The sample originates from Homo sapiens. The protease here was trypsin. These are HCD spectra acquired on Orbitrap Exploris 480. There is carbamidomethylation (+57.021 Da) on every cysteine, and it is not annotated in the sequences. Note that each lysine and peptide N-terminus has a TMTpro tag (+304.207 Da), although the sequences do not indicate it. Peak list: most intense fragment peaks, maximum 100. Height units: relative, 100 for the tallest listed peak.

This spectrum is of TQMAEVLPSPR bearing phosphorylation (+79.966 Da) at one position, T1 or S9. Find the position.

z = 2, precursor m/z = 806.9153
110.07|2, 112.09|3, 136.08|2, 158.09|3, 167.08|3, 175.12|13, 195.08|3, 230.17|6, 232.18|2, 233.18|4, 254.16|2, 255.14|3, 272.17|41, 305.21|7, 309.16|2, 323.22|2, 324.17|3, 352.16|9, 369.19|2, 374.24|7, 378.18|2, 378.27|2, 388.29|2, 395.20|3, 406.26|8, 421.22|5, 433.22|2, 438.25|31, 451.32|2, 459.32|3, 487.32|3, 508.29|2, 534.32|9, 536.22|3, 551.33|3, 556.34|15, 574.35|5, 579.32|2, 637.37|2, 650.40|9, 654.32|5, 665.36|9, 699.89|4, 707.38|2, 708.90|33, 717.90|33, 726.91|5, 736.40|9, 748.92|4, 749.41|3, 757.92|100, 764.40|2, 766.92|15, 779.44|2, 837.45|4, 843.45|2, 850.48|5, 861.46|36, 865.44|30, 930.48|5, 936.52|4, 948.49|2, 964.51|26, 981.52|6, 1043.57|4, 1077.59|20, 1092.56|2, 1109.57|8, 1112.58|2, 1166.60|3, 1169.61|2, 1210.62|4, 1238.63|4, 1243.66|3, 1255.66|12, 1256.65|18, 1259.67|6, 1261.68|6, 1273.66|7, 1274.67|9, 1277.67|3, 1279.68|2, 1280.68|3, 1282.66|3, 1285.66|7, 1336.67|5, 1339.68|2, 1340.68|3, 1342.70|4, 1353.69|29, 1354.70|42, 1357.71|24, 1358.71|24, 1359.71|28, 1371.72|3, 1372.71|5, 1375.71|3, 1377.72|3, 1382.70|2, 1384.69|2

Site = S9; peptide = TQMAEVLPS[Phospho]PR. A fit to b5+ at 865.44, b6+ at 964.51 and b7+ at 1077.59 is obtained with S9 and not with T1.

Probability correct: 90%
Explained peaks:
precursor-H3PO4++: 757.92
y2+: 272.17
y4-H3PO4+: 438.25
b5+: 865.44
b6+: 964.51
b7+: 1077.59
y1+: 175.12
b2+: 534.32
b4+: 736.40
y6-H3PO4+: 650.40
b3+: 665.36
y10-H3PO4+: 1109.57
b1+: 406.26
cleaved tag: 305.21
y9-H3PO4+: 981.52
y8-H3PO4+: 850.48
a5+: 837.45
y5-H3PO4+: 551.33
b9-H3PO4+: 1243.66
y2-NH3+: 255.14
imm R-NH3: 112.09
y1-NH3+: 158.09
y4+: 536.22
a1+: 378.27
y2-H2O+: 254.16
a3+: 637.37
y7-H3PO4+: 779.44